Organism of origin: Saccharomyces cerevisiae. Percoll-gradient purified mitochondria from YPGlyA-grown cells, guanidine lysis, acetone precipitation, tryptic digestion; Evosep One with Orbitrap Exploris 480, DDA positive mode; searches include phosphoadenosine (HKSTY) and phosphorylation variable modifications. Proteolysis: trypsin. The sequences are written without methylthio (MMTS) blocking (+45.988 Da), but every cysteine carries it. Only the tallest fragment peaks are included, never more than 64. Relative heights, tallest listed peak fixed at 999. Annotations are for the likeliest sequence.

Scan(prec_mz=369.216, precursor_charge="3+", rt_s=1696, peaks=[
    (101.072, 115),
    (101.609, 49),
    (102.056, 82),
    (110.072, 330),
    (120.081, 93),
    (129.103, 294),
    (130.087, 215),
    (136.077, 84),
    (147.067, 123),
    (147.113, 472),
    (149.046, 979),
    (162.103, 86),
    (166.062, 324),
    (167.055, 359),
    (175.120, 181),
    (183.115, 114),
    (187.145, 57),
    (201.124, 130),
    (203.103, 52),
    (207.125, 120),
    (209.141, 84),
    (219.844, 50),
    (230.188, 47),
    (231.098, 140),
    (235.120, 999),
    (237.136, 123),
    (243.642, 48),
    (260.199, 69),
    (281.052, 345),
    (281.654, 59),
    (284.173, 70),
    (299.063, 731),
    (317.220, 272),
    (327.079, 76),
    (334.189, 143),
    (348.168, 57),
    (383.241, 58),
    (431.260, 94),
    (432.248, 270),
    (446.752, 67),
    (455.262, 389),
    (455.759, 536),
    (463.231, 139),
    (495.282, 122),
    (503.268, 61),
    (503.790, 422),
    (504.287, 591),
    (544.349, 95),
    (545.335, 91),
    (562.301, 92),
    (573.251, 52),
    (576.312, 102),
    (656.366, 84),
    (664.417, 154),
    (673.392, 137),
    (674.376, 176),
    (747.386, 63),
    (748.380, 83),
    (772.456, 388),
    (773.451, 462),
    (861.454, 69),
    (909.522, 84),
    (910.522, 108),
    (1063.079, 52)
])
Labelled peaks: {"147.113": "y1 +K", "260.199": "y2 +I", "317.220": "y3 +G", "431.260": "y4 +N", "544.349": "y5 +I", "673.392": "y6 +E", "772.456": "y7 +V", "909.522": "y8 +H", "455.262": "y8++", "503.790": "y9++ +P", "334.189": "b3 +VPH", "562.301": "b5 +VE", "281.654": "b5++", "129.103": "y1-H2O", "130.087": "y1-NH3", "656.366": "y6-NH3", "446.752": "y8-NH3++", "495.282": "y9-NH3++", "463.231": "int. PHVE", "102.056": "E immonium", "110.072": "H immonium"}
Proposed peptide: VPHVEINGIK - 99%
Modified residues: none
Molecular formula: C50H84N14O14
Calculated monoisotopic mass: 1104.6291 Da
Explained intensity: 32%
Cleavages seen: 9 of 9
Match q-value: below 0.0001
Protein: Phenylalanine--tRNA ligase, mitochondrial (MSF1, P08425)
Taxon: Saccharomyces cerevisiae
Neutral mass: 1104.626 Da